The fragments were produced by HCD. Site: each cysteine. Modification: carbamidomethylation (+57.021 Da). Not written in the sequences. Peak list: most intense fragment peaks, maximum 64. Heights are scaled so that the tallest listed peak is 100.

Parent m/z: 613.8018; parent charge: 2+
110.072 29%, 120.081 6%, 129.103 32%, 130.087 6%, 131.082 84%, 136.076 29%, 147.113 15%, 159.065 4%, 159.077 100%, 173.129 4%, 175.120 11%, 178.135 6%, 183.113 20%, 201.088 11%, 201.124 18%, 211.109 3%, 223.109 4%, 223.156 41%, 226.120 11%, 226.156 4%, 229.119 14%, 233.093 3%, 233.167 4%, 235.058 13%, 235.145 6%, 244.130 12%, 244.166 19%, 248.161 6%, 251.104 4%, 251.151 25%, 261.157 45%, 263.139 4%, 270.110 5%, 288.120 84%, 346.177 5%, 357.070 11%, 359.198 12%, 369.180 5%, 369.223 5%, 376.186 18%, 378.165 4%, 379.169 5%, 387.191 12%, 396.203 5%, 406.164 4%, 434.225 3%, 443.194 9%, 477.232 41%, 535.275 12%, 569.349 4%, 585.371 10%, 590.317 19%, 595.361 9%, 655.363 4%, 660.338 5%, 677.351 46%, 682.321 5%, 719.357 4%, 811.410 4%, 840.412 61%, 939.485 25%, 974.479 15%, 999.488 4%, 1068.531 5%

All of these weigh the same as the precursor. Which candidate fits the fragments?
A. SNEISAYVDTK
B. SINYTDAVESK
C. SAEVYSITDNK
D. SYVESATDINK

Option C. Matches (b and y ions) = 2 for A, 2 for B, 12 for C and 4 for D.

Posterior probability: 0.99
Assignments:
129.103  y(1)-H2O+
130.087  y(1)-NH3+
131.082  a(2)+
136.076  Y immonium
147.113  y(1)+
159.077  b(2)+
173.129  int(SI-CO)
183.113  int(SI-H2O)
201.088  int(AE)
201.124  int(SI)
211.109  int(EV-H2O)
223.109  int(YS-CO)
229.119  int(EV)
233.093  int(YS-H2O)
235.145  int(VY-CO)
244.130  y(2)-NH3+
251.104  int(YS)
261.157  y(2)+
263.139  int(VY)
270.110  b(3)-H2O+
288.120  b(3)+
369.180  b(4)-H2O+
376.186  y(3)+
387.191  b(4)+
477.232  y(4)+
590.317  y(5)+
677.351  y(6)+
840.412  y(7)+
939.485  y(8)+
1068.531  y(9)+